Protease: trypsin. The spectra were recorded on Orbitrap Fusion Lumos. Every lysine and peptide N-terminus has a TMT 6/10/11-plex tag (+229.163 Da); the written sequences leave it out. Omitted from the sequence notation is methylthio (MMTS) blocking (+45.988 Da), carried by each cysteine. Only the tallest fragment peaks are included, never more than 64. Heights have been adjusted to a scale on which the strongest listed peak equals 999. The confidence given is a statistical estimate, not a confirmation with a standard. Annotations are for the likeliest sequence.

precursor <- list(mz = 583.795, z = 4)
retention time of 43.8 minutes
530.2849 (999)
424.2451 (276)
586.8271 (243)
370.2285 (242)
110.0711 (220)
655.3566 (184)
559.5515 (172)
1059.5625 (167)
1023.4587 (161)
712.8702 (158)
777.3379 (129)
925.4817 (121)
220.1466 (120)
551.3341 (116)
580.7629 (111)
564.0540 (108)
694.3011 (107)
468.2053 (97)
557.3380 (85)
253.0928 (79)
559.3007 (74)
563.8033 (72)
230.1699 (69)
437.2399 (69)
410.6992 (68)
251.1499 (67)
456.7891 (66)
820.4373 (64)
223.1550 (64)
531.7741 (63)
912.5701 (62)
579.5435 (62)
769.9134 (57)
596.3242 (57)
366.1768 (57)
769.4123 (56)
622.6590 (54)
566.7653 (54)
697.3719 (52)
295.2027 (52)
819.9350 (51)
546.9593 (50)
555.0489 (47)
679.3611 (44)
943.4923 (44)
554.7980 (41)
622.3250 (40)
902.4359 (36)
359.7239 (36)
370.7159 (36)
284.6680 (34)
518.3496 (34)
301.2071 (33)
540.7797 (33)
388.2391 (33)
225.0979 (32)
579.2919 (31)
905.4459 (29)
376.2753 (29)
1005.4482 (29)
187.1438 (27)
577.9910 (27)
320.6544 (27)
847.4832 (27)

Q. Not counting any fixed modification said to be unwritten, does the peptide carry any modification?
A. Yes. On the peptide: phosphorylation on S2.

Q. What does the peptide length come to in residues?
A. 16 residues.

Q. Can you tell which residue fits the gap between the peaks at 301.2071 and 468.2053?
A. Gap: 166.9982 | Match: serine (S) with phosphorylation | Residue mass: 166.9984

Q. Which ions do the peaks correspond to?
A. 295.2027 (y3(2+)), 359.7239 (y4(2+)), 847.4832 (y5), 424.2451 (y5(2+)), 1059.5625 (y7), 530.2849 (y7(2+)), 586.8271 (y8(2+)), 655.3566 (y9(2+)), 437.2399 (y9(3+)), 712.8702 (y10(2+)), 769.4123 (y11(2+)), 819.9350 (y12(2+)), 546.9593 (y12(3+)), 622.3250 (y14(3+)), 301.2071 (b1), 468.2053 (b2), 694.3011 (b4), 1023.4587 (b7), 580.7629 (b8(2+)), 370.2285 (b2-H3PO4), 596.3242 (b4-H3PO4), 697.3719 (b5-H3PO4), 777.3379 (b5-H2O), 925.4817 (b7-H3PO4), 1005.4482 (b7-H2O), 531.7741 (b8-H3PO4(2+)), 559.3007 (p-H3PO4(4+)), 579.2919 (p-H2O(4+)), 579.5435 (p-NH3(4+)), 223.1550 (internal HL-CO), 225.0979 (internal DH-CO), 251.1499 (internal HL), 253.0928 (internal DH), 366.1768 (internal LDH), 110.0711 (imm H), 230.1699 (whole tag), 559.5515 (p-H3PO4(4+) 13C), 622.6590 (y14(3+) 13C), 769.9134 (y11(2+) 13C), 820.4373 (y12(2+) 13C)

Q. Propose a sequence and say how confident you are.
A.
1. AS[Phospho]PETLDHLPDEEKGR, almost certain

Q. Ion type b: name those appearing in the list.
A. b1, b2, b4, b7 and b8.

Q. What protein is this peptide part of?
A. Ubiquitin carboxyl-terminal hydrolase 2 (Usp2, O88623), residues 396 to 411.